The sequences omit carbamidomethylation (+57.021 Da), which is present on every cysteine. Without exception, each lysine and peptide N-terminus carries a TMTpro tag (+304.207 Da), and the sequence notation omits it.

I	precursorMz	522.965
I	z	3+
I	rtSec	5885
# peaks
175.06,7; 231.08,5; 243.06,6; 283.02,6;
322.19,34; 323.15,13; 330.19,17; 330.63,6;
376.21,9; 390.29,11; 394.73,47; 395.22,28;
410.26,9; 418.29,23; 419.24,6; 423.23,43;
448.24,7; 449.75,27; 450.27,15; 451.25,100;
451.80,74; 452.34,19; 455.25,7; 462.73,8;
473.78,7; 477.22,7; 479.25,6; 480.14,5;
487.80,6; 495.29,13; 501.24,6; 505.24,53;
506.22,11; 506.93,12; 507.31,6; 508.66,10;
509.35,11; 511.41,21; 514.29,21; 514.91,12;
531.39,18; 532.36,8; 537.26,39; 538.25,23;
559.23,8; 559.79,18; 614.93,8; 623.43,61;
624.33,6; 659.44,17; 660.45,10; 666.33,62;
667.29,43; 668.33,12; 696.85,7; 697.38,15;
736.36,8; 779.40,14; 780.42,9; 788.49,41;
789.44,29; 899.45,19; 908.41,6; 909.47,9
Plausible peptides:
- IIQELESQFR [99%]
Modifications: only the fixed ones
Calculated monoisotopic mass: 1565.8738 Da
Share of listed intensity explained: 45%
Bond coverage: 9 of 9
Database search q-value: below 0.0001
Species: Streptomyces formicae
Peak assignments:
* 175.06 = y1
* 322.19 = y2
* 450.27 = y3
* 537.26 = y4
* 666.33 = y5
* 779.40 = y6
* 908.41 = y7
* 418.29 = b1
* 531.39 = b2
* 659.44 = b3
* 788.49 = b4
* 394.73 = b4²⁺
* 451.25 = b5²⁺
* 559.79 = b7²⁺
* 623.43 = b8²⁺
* 697.38 = b9²⁺
* 506.93 = b6-H2O²⁺
* 390.29 = a1 or y6²⁺
* 419.24 = b1 iso1
* 532.36 = b2 iso1

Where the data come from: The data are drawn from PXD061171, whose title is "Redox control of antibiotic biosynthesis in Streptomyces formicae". The sample derives from Streptomyces formicae. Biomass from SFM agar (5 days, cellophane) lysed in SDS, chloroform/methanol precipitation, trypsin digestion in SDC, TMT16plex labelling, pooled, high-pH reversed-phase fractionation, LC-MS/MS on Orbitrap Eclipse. Recorded for this sample: material: whole-cell biomass; medium: SFM agar; time: 5 days growth. The protein sample was treated with trypsin for digestion. The instrument in this experiment was Orbitrap Eclipse; ions were fragmented by CID. Fragments were measured at unit resolution, so match them within 0.5 m/z.